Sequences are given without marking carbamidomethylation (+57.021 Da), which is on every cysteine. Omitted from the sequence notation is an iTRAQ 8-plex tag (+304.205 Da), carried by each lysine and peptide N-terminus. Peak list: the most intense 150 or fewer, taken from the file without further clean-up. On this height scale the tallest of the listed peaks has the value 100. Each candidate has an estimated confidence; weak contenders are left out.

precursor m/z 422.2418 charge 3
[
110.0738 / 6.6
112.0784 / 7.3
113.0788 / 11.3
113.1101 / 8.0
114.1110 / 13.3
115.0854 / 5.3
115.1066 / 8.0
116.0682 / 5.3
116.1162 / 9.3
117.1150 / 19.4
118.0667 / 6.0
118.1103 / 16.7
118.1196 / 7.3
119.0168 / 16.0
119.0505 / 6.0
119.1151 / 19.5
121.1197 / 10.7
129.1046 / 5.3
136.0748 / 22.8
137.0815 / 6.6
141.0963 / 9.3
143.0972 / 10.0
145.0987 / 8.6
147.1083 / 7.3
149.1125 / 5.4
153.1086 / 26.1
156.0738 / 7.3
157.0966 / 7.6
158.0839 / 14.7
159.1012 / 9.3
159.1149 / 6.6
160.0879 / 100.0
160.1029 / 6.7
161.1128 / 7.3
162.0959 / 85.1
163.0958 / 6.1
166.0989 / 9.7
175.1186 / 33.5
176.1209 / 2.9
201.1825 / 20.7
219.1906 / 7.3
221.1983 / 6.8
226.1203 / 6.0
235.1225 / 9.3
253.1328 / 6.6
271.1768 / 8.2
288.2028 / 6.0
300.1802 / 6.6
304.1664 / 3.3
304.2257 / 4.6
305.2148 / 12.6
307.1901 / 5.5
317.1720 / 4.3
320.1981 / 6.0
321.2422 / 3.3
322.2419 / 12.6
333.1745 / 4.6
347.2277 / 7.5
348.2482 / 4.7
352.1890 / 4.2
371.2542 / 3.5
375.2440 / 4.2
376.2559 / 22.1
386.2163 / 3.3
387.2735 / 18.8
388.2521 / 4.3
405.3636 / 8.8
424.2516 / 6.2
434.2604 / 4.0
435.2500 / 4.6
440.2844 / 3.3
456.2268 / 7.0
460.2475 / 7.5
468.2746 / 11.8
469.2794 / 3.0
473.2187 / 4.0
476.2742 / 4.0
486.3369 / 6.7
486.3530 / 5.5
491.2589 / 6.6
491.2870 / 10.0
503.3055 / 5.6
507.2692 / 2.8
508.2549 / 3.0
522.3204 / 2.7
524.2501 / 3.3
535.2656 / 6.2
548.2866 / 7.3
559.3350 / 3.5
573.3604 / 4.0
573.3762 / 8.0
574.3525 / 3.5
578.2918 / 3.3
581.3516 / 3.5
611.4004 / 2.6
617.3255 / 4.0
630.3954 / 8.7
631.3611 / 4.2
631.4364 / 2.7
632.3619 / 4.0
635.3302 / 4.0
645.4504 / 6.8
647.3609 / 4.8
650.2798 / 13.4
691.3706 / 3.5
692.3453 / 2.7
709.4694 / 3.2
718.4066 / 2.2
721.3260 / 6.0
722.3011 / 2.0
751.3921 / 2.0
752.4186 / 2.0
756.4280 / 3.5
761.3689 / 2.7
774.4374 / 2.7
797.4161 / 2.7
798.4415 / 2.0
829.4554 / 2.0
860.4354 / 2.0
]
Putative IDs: {"ADGSGSVVLR": "99%"}
Molecular formula: C46[13C]7H93N16[15N]O18 | Monoisotopic mass: 1263.7090 Da | Precursor mass error: -4.3 ppm | Share of listed intensity explained: 26% | Backbone bonds with an ion: 8 of 9 | Species: Mus musculus | Measured neutral mass: 1263.704 Da
Peak assignments: reporter ion at 113.1101 | reporter ion at 114.1110 | reporter ion at 115.1066 | reporter ion at 116.1162 | reporter ion at 117.1150 | reporter ion at 118.1103 | reporter ion at 118.1196 | reporter ion at 119.1151 | reporter ion at 121.1197 | y1 at 175.1186 | y1 iso1 at 176.1209 | y2-NH3 at 271.1768 | y2 at 288.2028 | cleaved tag at 305.2148 | y6-NH3^2 at 307.1901 | a1 at 348.2482 | b1 at 376.2559 | y3 at 387.2735 | y4 at 486.3369 | y5 at 573.3762 | b4-H2O at 617.3255 | y6 at 630.3954 | b4 at 635.3302 | b5 at 692.3453 | y8-H2O at 756.4280 | b6-H2O at 761.3689 | y8 at 774.4374 | b7-H2O at 860.4354

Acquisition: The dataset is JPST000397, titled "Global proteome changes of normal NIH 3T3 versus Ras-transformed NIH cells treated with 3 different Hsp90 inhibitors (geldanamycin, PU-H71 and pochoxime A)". The material is from Mus musculus. Digestion enzyme: trypsin. The spectra were recorded on TripleTOF 5600.